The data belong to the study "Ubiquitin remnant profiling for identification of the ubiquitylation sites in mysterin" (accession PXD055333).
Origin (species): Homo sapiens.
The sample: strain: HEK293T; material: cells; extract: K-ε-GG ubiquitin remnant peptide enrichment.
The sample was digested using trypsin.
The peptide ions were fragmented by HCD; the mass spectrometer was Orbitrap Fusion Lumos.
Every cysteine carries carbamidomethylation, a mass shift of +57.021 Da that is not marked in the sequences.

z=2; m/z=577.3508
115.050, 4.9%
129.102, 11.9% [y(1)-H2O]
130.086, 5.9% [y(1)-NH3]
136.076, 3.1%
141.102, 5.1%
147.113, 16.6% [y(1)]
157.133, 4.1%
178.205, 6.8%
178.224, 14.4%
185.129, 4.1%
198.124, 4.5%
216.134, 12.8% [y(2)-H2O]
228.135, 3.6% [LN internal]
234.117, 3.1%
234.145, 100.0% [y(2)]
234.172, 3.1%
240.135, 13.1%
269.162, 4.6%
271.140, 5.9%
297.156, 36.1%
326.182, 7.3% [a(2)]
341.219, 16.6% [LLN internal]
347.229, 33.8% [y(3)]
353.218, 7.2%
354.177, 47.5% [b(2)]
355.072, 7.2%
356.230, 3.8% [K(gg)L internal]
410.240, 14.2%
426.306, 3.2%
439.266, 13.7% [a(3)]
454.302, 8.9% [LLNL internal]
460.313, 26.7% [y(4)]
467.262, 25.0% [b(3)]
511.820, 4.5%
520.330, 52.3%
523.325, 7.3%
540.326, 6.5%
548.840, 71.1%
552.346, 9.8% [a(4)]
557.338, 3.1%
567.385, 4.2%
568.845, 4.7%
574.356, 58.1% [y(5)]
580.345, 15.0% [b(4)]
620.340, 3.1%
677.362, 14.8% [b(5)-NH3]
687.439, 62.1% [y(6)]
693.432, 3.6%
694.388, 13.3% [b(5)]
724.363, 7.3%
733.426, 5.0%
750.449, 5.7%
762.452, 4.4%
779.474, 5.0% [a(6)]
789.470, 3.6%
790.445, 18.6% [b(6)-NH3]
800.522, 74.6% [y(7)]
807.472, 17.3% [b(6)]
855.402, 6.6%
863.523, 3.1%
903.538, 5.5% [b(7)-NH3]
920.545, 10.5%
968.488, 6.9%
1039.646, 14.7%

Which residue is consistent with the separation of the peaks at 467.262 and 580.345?
With a residue mass of 113.084, leucine or isoleucine (L/I) matches the gap of 113.083.

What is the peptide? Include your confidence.
(pyro)-QK(gg)LLNLISK, probability 0.99